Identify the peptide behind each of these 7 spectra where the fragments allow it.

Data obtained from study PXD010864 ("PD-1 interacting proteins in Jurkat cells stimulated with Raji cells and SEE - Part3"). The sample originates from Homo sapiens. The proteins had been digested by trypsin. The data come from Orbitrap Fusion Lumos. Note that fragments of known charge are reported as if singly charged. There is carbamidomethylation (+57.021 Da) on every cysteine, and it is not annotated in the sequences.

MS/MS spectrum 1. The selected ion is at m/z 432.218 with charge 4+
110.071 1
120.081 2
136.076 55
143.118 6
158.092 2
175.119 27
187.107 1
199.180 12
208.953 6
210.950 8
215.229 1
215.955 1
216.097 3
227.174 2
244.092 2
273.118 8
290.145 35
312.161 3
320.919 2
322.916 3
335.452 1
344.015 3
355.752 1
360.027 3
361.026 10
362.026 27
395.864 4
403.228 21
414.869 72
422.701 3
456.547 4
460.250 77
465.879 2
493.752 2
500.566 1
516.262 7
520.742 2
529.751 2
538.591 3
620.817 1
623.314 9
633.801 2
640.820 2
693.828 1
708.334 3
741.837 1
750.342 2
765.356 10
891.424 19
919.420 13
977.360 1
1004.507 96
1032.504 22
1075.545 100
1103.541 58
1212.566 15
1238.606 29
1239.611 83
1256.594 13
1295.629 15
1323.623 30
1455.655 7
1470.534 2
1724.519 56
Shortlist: unknown

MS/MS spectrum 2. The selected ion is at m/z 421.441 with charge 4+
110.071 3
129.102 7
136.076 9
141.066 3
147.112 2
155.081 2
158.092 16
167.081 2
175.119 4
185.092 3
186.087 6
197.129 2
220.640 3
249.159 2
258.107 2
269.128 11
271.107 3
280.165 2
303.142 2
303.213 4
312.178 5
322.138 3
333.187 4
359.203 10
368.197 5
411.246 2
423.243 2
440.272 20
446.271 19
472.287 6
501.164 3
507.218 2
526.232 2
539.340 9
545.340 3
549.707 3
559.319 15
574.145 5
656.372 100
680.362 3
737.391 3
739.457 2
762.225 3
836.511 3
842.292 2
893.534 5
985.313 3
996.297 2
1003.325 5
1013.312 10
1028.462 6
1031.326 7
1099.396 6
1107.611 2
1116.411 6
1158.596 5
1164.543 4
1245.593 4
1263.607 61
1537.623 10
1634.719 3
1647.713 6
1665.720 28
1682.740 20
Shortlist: {"QEYDESGPSIVHRK with a calcium ion in place of two protons (+37.947 Da) (unlocalised)": "90%"}
What each peak is:
1682.740: p
440.272: y3
1013.312: b9-H2O
539.340: y4
136.076: Imm-Y
1031.326: b9
129.102: y1-H2O
893.534: y8
1003.325: a9
574.145: b4
303.213: y2
836.511: y7
220.640: y3^2+
110.071: Imm-H
258.107: b2
739.457: y6
423.243: y3-NH3
147.112: y1

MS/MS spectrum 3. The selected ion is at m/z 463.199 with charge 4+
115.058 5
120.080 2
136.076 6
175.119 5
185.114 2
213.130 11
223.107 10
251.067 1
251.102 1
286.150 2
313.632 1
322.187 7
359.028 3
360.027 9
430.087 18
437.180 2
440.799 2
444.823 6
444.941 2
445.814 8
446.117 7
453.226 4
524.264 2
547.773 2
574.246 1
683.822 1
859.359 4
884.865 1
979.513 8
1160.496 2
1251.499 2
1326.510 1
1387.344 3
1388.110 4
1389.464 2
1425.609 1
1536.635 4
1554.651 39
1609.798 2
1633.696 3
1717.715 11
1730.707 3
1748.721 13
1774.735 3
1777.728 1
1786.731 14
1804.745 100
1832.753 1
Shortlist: {"TDCDIEDDRLAAMFR, carrying a sodium ion in place of a proton (+21.982 Da) at an undetermined site": "40%"}
What each peak is:
1748.721: y14
979.513: y8
322.187: y2
175.119: y1
453.226: y3
1730.707: y14-H2O
1633.696: y13
547.773: y9^2+
524.264: y4
120.080: Imm-F
1326.510: b11

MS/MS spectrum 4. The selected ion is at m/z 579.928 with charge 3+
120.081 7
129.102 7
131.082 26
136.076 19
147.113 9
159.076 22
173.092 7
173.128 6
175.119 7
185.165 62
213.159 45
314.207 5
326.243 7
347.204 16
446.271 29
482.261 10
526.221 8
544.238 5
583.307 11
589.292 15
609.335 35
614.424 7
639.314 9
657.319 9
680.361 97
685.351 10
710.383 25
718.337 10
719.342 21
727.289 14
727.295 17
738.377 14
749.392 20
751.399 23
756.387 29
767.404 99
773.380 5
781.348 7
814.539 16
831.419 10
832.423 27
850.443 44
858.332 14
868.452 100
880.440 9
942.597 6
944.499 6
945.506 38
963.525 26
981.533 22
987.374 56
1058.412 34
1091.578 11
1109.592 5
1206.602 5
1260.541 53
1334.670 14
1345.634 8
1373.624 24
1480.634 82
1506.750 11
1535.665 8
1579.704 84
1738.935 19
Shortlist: {"SAVGFNEMEAPTTAYK + a sodium ion in place of a proton (+21.982 Da) (site open)": "90%"}
What each peak is:
680.361: y6
1579.704: y14
1480.634: y13
987.374: b9
1058.412: b10
131.082: a2
751.399: y7
159.076: b2
136.076: Imm-Y
727.295: b7
858.332: b8
583.307: y5
482.261: y4
880.440: y8
147.113: y1
129.102: y1-H2O
120.081: Imm-F
781.348: y14-H2O^2+

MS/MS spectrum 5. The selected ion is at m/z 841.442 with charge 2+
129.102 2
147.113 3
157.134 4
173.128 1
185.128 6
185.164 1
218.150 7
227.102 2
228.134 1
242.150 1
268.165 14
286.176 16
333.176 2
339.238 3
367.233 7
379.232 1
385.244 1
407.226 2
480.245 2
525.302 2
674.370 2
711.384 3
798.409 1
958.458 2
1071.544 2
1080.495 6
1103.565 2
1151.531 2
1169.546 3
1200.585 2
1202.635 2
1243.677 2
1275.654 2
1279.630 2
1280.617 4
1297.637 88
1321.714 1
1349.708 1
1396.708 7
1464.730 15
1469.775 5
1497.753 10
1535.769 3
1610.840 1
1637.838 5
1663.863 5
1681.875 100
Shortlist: none found

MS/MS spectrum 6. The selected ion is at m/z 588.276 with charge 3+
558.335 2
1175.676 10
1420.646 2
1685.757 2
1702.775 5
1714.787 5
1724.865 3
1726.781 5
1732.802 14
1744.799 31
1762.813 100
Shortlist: unidentified

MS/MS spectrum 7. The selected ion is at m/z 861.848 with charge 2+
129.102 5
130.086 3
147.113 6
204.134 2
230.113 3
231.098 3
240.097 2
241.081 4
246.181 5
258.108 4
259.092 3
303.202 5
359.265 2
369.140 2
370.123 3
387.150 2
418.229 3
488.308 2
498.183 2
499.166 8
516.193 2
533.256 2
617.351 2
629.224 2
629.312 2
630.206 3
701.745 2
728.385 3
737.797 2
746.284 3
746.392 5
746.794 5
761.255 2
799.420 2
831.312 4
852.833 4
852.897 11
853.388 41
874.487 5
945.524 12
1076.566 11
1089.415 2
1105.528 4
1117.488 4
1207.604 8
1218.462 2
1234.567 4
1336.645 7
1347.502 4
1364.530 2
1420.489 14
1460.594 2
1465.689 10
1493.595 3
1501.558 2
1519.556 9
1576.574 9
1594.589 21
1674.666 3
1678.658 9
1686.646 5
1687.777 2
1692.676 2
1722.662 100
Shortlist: {"TEMEDLMSSKDDVGK, carrying a calcium ion in place of two protons (+37.947 Da) at an undetermined site": "40%"}
What each peak is:
1420.489: b12
1576.574: b14
1519.556: b13
147.113: y1
303.202: y3
746.794: y13^2+
129.102: y1-H2O
852.833: p-H2O^2+
418.229: y4
231.098: b2
130.086: y1-NH3
204.134: y2
701.745: b12-H2O^2+
533.256: y5
737.797: y13-H2O^2+
1501.558: b13-H2O